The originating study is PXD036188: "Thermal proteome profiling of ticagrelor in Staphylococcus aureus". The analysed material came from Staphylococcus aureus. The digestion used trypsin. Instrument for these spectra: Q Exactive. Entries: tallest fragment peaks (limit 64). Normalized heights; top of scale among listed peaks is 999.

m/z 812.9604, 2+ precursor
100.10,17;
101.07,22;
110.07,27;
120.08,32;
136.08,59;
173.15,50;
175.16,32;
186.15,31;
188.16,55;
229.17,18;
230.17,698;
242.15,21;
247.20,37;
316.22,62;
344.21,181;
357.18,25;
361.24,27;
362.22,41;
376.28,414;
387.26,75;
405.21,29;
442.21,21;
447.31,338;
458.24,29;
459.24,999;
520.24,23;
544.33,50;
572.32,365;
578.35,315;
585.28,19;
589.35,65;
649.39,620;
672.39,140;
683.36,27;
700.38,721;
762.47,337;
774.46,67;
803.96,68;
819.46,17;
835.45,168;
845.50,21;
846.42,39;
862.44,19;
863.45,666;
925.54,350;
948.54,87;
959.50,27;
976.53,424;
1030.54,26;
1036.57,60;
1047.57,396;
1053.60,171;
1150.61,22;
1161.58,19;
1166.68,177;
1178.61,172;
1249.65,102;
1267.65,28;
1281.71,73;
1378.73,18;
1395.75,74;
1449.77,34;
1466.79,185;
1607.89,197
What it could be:
  (tmt)-NDLQYIAMAK(tmt) (high)
Mods: a TMT 6/10/11-plex tag on the N-terminus and a TMT 6/10/11-plex tag on K10; Elemental formula: C67[13C]8H123N15[15N]2O20S; Monoisotopic mass: 1623.9060 Da; Share of listed intensity explained: 88%; Bonds covered: 9 of 9; Neutral mass: 1623.906 Da
Identified fragments: 376.28 y1 +K(tmt), 447.31 y2 +A, 578.35 y3 +M, 649.39 y4 +A, 762.47 y5 +I, 925.54 y6 +Y, 1053.60 y7 +Q, 1166.68 y8 +L, 1281.71 y9 +D, 344.21 b1 +(tmt)-N, 459.24 b2 +D, 572.32 b3 +L, 700.38 b4 +Q, 863.45 b5 +Y, 976.53 b6 +I, 1047.57 b7 +A, 1178.61 b8 +M, 1249.65 b9 +A, 1036.57 y7-NH3, 442.21 b2-NH3, 683.36 b4-NH3, 846.42 b5-NH3, 959.50 b6-NH3, 1030.54 b7-NH3, 1161.58 b8-NH3, 316.22 a1, 544.33 a3, 672.39 a4, 835.45 a5, 948.54 a6, 1150.61 a8, 803.96 parent-H2O^2, 242.15 internal LQ, 357.18 internal DLQ, 405.21 internal LQY, 520.24 internal DLQY, 101.07 immonium Q, 136.08 immonium Y, 230.17 whole tag